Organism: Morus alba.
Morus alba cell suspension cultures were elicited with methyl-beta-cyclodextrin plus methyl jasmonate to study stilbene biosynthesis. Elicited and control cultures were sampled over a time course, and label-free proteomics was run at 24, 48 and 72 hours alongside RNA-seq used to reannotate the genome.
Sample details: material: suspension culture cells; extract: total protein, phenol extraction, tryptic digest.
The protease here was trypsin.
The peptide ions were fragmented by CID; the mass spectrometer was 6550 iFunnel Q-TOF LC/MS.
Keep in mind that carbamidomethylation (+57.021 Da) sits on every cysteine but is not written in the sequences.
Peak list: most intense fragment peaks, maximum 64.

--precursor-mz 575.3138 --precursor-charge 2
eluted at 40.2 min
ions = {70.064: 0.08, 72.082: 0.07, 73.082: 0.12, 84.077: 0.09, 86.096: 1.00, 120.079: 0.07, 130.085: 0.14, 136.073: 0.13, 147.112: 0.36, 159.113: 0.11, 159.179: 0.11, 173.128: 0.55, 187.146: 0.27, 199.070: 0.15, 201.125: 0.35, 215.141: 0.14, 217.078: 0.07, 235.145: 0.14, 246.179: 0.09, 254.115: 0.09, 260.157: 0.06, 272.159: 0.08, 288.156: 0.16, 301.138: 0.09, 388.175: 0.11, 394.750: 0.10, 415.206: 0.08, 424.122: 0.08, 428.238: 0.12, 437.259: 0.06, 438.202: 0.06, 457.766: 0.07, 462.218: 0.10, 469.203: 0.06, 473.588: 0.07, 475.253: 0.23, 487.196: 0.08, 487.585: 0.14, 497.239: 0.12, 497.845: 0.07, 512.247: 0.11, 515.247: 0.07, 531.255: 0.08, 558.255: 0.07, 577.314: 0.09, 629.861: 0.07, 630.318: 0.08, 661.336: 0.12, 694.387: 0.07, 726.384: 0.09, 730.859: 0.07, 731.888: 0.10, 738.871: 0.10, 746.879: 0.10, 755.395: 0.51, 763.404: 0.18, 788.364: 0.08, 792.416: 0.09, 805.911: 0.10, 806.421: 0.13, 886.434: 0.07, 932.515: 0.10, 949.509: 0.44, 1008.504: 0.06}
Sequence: TVSVNQFQVK, probability 0.90
Mods: none | Monoisotopic mass: 1148.6190 Da | Precursor mass error: -5.1 ppm | Explained intensity: 30% | Bond coverage: 5 of 9 | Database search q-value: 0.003 | From protein: Heat shock 70 kDa protein 17 (L484_017703, W9SM97) | Observed mass: 1148.613 Da
Marked peaks: y1 (147.112), y2 (246.179), y6 (763.404), y8 (949.509), y8++ (475.253), b2 (201.125), b3 (288.156), y1-NH3 (130.085), b8-H2O (886.434), a2 (173.128), a3 (260.157), immonium V (72.082), immonium F (120.079)